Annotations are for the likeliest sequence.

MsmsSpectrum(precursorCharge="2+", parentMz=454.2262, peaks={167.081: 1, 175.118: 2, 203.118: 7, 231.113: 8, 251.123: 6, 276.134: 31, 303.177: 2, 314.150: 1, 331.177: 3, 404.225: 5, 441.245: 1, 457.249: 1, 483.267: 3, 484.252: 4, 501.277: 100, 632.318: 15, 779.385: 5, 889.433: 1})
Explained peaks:
175.118  y1+
276.134  b3+
303.177  y3+
404.225  y4+
483.267  y5-H2O+
484.252  y5-NH3+
501.277  y5+
632.318  y6+
779.385  y7+
Putative peptide: GAFMPTAGR [confident, 99%]
PTMs: none
Monoisotopic mass: 906.4382 Da
Error: -0.4 ppm
Explained intensity: 85%
Bond coverage: 6 of 8
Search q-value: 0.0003
Species: Caenorhabditis elegans
Order taken from the database: G1-A2, A7-G8

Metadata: Taxonomy: Caenorhabditis elegans. Sample details: material: whole worm lysate, RNA bait pulldown; time: gravid adult; medium: NGM plates with E. coli HB101. Protein digestion was performed with trypsin. Analysis was carried out on Q Exactive. Multiply charged fragments may be listed at their singly charged m/z, since the data were charge-deconvoluted.